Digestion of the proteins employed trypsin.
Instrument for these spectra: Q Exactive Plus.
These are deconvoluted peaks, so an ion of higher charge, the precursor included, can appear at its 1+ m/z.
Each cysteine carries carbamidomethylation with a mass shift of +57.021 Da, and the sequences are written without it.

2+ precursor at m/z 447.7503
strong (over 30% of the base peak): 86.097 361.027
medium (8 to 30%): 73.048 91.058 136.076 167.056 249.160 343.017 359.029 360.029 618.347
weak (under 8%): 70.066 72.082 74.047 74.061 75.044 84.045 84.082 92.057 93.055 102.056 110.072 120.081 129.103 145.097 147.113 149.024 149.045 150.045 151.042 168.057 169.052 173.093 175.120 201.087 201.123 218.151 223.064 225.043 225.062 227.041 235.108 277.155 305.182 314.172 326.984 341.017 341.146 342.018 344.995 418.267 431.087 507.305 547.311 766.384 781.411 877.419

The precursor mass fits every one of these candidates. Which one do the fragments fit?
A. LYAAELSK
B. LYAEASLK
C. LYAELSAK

LYAELSAK, choice C.

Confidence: secure, 99%
Annotation: {"84.045": "imm(E-H2O)", "84.082": "imm(K-NH3)", "86.097": "imm(L/I)", "102.056": "imm(E)", "129.103": "y1-H2O", "136.076": "imm(Y)", "147.113": "y1", "201.123": "y2-NH3", "218.151": "y2", "249.160": "a2", "277.155": "b2", "305.182": "y3", "314.172": "internal-AEL", "418.267": "y4", "547.311": "y5", "618.347": "y6", "781.411": "y7"}